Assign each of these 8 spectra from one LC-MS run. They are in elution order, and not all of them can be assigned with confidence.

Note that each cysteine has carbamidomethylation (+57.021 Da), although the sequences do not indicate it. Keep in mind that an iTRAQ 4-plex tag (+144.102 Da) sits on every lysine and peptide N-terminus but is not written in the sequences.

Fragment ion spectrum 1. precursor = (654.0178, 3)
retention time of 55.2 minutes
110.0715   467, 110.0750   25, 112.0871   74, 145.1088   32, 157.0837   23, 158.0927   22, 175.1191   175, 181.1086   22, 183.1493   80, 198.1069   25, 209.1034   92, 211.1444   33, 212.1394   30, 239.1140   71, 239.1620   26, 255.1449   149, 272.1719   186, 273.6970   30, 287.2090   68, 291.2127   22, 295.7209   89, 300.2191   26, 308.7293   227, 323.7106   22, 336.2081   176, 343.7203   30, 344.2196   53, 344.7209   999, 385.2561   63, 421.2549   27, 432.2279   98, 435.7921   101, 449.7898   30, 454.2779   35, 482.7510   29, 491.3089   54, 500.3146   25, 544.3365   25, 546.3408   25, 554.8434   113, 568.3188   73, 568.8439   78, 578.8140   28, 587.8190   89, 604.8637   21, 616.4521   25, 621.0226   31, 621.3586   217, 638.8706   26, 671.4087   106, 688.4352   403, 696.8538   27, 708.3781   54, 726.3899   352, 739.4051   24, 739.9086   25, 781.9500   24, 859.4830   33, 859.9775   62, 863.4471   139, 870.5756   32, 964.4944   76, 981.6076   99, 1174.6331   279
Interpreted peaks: 175.1191 y1 +R, 272.1719 y2 +P, 385.2561 y3 +L, 287.2090 b2++ +RK, 688.4352 b3 +D, 344.7209 b3++, 449.7898 b5++ +PL, 500.3146 b6++ +T, 568.8439 b7++ +H, 158.0927 y1-NH3, 255.1449 y2-NH3, 454.2779 y4-H3PO4, 568.3188 y5-H3PO4, 726.3899 y7-H3PO4, 863.4471 y8-H3PO4, 432.2279 y8-H3PO4++, 964.4944 y9-H3PO4, 482.7510 y9-H3PO4++, 1174.6331 y11-H3PO4, 587.8190 y11-H3PO4++, 671.4087 b3-NH3, 336.2081 b3-NH3++, 981.6076 b6-H2O, 491.3089 b6-H2O++, 638.8706 b9-H2O++, 739.4051 b11-H3PO4++, 621.3586 precursor-H3PO4+++, 181.1086 internal-HA-CO, 183.1493 internal-PL-CO, 209.1034 internal-HA, 211.1444 internal-PL, 239.1140 internal-TH, 110.0715 H immonium, 112.0871 R-NH3 immonium, 145.1088 tag ion, 739.9086 b11-H3PO4++ isotope
Candidates, best first:
- RKDPLTHASNS(ph)LPR (prob. 75%)
- RKDPLTHAS(ph)NSLPR (prob. 25%)
Neutral mass: 1959.032 Da

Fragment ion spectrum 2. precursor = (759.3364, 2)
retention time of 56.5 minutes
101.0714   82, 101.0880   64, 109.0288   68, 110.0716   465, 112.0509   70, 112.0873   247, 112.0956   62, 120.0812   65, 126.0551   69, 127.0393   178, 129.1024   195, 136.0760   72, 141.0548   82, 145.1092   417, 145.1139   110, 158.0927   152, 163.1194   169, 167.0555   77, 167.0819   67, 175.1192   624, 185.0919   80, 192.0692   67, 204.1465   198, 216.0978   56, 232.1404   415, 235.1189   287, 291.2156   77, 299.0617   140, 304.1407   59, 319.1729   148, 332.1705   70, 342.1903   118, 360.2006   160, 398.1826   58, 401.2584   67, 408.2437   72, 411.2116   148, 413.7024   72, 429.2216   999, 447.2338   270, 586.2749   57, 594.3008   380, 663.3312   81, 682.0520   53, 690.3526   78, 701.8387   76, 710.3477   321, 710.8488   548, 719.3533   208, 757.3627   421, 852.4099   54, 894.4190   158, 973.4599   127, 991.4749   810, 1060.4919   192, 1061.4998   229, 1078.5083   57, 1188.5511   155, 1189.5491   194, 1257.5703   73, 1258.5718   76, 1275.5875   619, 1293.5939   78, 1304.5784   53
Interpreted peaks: 175.1192 y1 +R, 319.1729 y3 +SG, 447.2338 y4 +Q, 594.3008 y5 +F, 757.3627 y6 +Y, 894.4190 y7 +H, 991.4749 y8 +P, 232.1404 b1 +S, 360.2006 b2 +Q, 158.0927 y1-NH3, 1060.4919 y9-H3PO4, 342.1903 b2-H2O, 429.2216 b3-H3PO4, 663.3312 b5-H3PO4, 332.1705 b5-H3PO4++, 413.7024 b6-H3PO4++, 973.4599 b7-H3PO4, 1188.5511 b9-H3PO4, 204.1465 a1, 710.3477 precursor-H3PO4++, 216.0978 internal-QS, 235.1189 internal-PH, 398.1826 internal-PHY, 101.0714 Q immonium, 110.0716 H immonium, 112.0873 R-NH3 immonium, 120.0812 F immonium, 136.0760 Y immonium, 145.1092 tag ion, 710.8488 precursor-H3PO4++ isotope, 1061.4998 y9-H3PO4 isotope, 1189.5491 b9-H3PO4 isotope
Candidates, best first:
- SQS(ph)PHYFQSGR (prob. 98%)
Modified residues: phosphorylation on S3
Molecular formula: C60[13C]3H93N19[15N]O22P
Cleavages seen: 9 of 10
Neutral mass: 1516.658 Da

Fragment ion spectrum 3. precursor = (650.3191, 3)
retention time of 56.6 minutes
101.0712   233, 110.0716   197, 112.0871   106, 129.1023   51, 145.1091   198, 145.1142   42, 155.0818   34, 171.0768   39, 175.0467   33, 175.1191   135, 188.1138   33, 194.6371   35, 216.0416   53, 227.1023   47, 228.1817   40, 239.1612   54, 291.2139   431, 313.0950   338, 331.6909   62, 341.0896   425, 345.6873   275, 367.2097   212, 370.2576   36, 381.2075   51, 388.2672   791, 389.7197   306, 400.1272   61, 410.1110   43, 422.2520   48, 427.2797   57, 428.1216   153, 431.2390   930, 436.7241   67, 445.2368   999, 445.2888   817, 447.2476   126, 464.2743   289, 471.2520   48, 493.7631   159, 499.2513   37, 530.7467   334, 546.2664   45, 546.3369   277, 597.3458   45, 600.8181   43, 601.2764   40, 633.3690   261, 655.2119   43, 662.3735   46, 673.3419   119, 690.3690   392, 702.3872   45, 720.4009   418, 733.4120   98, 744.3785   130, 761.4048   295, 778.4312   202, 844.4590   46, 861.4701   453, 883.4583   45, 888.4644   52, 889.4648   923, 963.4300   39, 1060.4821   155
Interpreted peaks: 291.2139 y1 +K, 388.2672 y2 +P, 194.6371 y2++, 445.2888 y3 +G, 546.3369 y4 +T, 633.3690 y5 +S, 720.4009 y6 +S, 963.4300 y7 +Y(ph), 1060.4821 y8 +P, 530.7467 y8++, 464.2743 b2 +YR, 690.3690 b4 +PE, 345.6873 b4++, 761.4048 b5 +A, 381.2075 b5++, 889.4648 b6 +Q, 445.2368 b6++, 493.7631 b7++ +P, 370.2576 y2-H2O, 427.2797 y3-H2O, 702.3872 y6-H2O, 447.2476 b2-NH3, 673.3419 b4-NH3, 744.3785 b5-NH3, 436.7241 b6-NH3++, 662.3735 a4, 733.4120 a5, 861.4701 a6, 155.0818 internal-GP, 227.1023 internal-PE, 313.0950 internal-PY(ph)-CO, 341.0896 internal-PY(ph), 410.1110 internal-PY(ph)S-H2O, 428.1216 internal-PY(ph)S, 101.0712 Q immonium, 112.0871 R-NH3 immonium, 216.0416 Y(ph) immonium, 145.1091 tag ion
Candidates, best first:
- YRPEAQPY(ph)SSTGPK (prob. 95%)
Modified residues: phosphorylation on Y8
Molecular formula: C78[13C]6H130N21[15N]2O28P
Cleavages seen: 11 of 13
Neutral mass: 1947.935 Da

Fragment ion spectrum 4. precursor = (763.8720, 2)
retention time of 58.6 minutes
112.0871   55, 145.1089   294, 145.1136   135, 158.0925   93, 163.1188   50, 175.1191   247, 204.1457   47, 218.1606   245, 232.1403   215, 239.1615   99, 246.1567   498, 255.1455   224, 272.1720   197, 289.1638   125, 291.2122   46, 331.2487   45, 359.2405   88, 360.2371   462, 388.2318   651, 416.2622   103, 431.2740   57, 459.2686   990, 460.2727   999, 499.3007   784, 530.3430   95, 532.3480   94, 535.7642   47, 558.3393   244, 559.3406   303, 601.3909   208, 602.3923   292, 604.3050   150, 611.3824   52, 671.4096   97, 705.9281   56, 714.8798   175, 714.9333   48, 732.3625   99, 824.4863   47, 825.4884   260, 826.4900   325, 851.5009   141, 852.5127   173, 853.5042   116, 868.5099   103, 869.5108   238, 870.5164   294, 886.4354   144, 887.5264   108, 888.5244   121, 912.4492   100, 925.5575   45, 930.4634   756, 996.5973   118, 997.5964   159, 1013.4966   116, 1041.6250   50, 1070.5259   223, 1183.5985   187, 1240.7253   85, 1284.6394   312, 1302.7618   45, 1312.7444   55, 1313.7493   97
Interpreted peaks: 175.1191 y1 +R, 272.1720 y2 +P, 604.3050 y6, 732.3625 y7 +Q, 930.4634 y9 +PT, 246.1567 b1 +T, 359.2405 b2 +L, 416.2622 b3 +G, 158.0925 y1-NH3, 255.1455 y2-NH3, 912.4492 y9-H2O, 1013.4966 y10-H3PO4, 1070.5259 y11-H3PO4, 535.7642 y11-H3PO4++, 1183.5985 y12-H3PO4, 499.3007 b4-H3PO4, 218.1606 a1, 331.2487 a2, 714.8798 precursor-H3PO4++, 112.0871 R-NH3 immonium, 145.1089 tag ion
Candidates, best first:
- TLGT(ph)PTQSGSTPR (prob. 99%)
Modified residues: phosphorylation on T4
Molecular formula: C57[13C]3H104N18[15N]O25P
Cleavages seen: 8 of 12
Neutral mass: 1525.729 Da

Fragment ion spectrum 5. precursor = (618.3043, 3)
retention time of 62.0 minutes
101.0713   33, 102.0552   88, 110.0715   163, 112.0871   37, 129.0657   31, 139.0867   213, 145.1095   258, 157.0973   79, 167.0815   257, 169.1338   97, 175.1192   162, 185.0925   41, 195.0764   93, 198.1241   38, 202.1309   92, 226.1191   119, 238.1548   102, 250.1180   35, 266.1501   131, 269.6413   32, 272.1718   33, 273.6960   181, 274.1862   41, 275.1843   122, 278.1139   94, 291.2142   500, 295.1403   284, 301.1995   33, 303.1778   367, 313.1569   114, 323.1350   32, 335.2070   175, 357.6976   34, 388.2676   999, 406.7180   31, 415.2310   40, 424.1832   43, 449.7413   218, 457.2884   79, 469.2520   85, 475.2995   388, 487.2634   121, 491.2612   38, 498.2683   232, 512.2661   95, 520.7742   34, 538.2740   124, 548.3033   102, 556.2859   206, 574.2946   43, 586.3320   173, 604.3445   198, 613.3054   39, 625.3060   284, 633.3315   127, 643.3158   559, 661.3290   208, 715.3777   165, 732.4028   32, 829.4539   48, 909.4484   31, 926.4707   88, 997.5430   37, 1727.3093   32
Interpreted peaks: 291.2142 y1 +K, 388.2676 y2 +P, 475.2995 y3 +S, 238.1548 y3++, 604.3445 y4 +E, 732.4028 y5 +Q, 829.4539 y6 +P, 415.2310 y6++, 202.1309 b1 +G, 303.1778 b2 +T, 487.2634 b4 +PS, 574.2946 b5 +S, 661.3290 b6 +S, 274.1862 y1-NH3, 457.2884 y3-H2O, 586.3320 y4-H2O, 715.3777 y5-NH3, 357.6976 y5-H2O++, 406.7180 y6-NH3++, 449.7413 y7-H3PO4++, 997.5430 y8-H3PO4, 469.2520 b4-H2O, 556.2859 b5-H2O, 643.3158 b6-H2O, 926.4707 b9-H3PO4, 275.1843 a2, 633.3315 a6, 157.0973 internal-PS-CO, 167.0815 internal-PS-H2O, 185.0925 internal-PS, 198.1241 internal-PQ-CO, 226.1191 internal-PQ, 101.0713 Q immonium, 102.0552 E immonium, 145.1095 tag ion
Candidates, best first:
- GTPSSSPVS(ph)PQESPK (prob. 99%)
Modified residues: phosphorylation on S9
Molecular formula: C70[13C]6H126N19[15N]2O30P
Cleavages seen: 11 of 14
Neutral mass: 1851.891 Da

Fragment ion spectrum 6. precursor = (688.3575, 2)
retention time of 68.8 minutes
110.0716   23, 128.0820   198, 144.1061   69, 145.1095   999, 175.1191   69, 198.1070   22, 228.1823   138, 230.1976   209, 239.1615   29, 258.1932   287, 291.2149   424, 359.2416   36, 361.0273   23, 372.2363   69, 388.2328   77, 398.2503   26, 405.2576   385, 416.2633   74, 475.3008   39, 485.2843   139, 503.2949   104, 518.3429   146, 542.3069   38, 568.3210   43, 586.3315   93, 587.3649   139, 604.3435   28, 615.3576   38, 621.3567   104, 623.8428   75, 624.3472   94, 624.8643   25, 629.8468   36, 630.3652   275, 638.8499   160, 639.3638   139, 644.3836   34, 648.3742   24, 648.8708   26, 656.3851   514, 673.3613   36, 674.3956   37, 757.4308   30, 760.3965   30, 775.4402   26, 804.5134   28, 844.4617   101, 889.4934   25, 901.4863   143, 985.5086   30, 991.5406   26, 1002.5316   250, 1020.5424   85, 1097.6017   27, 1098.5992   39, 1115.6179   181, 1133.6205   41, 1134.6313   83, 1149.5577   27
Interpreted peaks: 291.2149 y1 +K, 405.2576 y2 +N, 518.3429 y3 +L, 258.1932 b1 +L, 359.2416 b2 +T, 416.2633 b3 +G, 503.2949 b4 +S, 604.3435 b5 +T, 388.2328 y2-NH3, 587.3649 y4-H3PO4, 674.3956 y5-H3PO4, 775.4402 y6-H3PO4, 1020.5424 y9-H3PO4, 398.2503 b3-H2O, 485.2843 b4-H2O, 586.3315 b5-H2O, 673.3613 b6-H2O, 760.3965 b7-H3PO4, 230.1976 a1, 475.3008 a4, 639.3638 precursor-H3PO4++, 145.1095 tag ion
Candidates, best first:
- LTGSTSS(ph)LNK (prob. 80%)
- LTGSTS(ph)SLNK (prob. 15%)
Neutral mass: 1374.700 Da

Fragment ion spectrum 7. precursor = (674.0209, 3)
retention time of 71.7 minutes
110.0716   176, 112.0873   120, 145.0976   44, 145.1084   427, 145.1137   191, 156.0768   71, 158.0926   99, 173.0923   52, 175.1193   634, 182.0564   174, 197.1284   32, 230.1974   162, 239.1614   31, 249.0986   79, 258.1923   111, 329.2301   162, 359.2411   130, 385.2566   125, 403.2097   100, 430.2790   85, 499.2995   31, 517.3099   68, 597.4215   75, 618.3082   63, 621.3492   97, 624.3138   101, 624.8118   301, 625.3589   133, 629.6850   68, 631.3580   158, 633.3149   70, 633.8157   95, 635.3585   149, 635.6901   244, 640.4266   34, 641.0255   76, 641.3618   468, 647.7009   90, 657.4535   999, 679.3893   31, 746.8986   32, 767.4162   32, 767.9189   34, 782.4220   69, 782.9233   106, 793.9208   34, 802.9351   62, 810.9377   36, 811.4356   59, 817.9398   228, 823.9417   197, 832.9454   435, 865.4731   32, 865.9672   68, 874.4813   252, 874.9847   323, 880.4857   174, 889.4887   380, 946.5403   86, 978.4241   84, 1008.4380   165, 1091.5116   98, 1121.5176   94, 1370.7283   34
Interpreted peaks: 175.1193 y1 +R, 385.2566 y3 +PI, 657.4535 y4 +K, 329.2301 y4++, 946.5403 y7 +SSD, 625.3589 y9++ +FR, 258.1923 b1 +I, 359.2411 b2 +T, 430.2790 b3 +A, 517.3099 b4 +S, 158.0926 y1-NH3, 640.4266 y4-NH3, 746.8986 y12-H3PO4++, 782.4220 y13-H3PO4++, 832.9454 y14-H3PO4++, 499.2995 b4-H2O, 633.3149 b11-H3PO4++, 817.9398 b13-H3PO4++, 874.4813 b14-H3PO4++, 230.1974 a1, 641.3618 precursor-H3PO4+++, 145.0976 internal-TA-CO, 173.0923 internal-TA, 112.0873 R-NH3 immonium, 145.1084 tag ion, 633.8157 b11-H3PO4++ isotope, 782.9233 y13-H3PO4++ isotope, 874.9847 b14-H3PO4++ isotope
Candidates, best first:
- ITASSS(ph)FRSSDKPIR (prob. 60%)
- ITASS(ph)SFRSSDKPIR (prob. 35%)
Neutral mass: 2019.041 Da

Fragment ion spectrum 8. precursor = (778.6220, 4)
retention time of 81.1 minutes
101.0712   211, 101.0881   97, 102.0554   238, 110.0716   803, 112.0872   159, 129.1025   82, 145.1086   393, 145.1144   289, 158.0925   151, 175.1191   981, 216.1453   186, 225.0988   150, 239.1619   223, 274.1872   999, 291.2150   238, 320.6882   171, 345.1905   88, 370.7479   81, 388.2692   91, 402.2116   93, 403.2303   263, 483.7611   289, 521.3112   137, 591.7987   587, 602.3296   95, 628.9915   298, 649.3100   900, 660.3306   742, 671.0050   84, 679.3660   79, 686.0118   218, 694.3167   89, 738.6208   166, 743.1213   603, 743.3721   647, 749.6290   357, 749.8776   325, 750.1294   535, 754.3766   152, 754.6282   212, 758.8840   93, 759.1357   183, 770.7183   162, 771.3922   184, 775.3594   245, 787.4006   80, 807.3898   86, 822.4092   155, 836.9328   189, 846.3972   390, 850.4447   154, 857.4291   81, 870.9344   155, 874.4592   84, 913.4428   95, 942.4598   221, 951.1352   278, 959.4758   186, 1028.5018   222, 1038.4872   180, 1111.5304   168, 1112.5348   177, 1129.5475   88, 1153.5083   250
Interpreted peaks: 175.1191 y1 +R, 274.1872 y2 +V, 403.2303 y3 +E, 660.3306 y5 +QE, 775.3594 y6 +D, 846.3972 y7 +A, 959.4758 y8 +L, 216.1453 b1 +A, 345.1905 b2 +E, 402.2116 b3 +G, 694.3167 b5 +YE, 483.7611 b6++ +K, 591.7987 b8++ +TD, 649.3100 b9++ +D, 628.9915 b13+++, 158.0925 y1-NH3, 942.4598 y8-NH3, 1028.5018 y9-H3PO4, 1129.5475 y10-H3PO4, 101.0712 Q immonium, 102.0554 E immonium, 112.0872 R-NH3 immonium, 145.1086 tag ion
Candidates, best first:
- AEGYEKTDDVSEKTS(ph)LADQEEVR (prob. 90%)
- AEGYEKTDDVSEKT(ph)SLADQEEVR (prob. 5%)
Modified residues: phosphorylation on S15
Molecular formula: C119[13C]9H208N32[15N]3O52P
Cleavages seen: 15 of 22
Neutral mass: 3110.459 Da

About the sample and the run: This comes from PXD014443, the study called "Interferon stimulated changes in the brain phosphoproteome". The sample under study is from Mus musculus. The study asks how type I interferon (IFN-α) changes protein phosphorylation in the brain. Primary mouse microglia and astrocytes were treated with IFN-α for 0, 5, 15 and 30 min, and cerebella of transgenic GIFN39 mice with brain-targeted IFN-α production were compared with wild-type mice. Conditions were multiplexed with isobaric labels, and peptides were split into phospho-enriched and non-phosphorylated populations with HILIC fractionation. Experimental condition: material: primary astrocytes; extract: singly phosphorylated peptides; fraction: 2. Proteins were proteolysed with trypsin. The instrument in this experiment was Q Exactive.